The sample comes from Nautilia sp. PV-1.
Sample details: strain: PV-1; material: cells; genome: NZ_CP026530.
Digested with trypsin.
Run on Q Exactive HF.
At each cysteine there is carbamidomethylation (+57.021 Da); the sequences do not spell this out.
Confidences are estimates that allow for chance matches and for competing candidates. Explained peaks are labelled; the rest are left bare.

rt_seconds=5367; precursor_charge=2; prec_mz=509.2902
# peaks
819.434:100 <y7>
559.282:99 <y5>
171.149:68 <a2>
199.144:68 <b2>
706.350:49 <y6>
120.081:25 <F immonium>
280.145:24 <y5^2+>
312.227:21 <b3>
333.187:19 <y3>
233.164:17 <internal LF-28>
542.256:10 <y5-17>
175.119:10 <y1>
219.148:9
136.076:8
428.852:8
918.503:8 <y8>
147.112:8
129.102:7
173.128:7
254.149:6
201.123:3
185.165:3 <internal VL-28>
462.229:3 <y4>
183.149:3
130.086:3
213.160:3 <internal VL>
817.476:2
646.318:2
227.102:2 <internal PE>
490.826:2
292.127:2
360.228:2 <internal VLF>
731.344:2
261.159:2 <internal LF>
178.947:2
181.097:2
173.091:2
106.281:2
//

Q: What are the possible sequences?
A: VVLFPEGTR
Reliability: 99%

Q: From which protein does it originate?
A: 1-acyl-sn-glycerol-3-phosphate acyltransferase (NAMH_0646, B9L8V0, Nautilia profundicola), residues 138 to 146.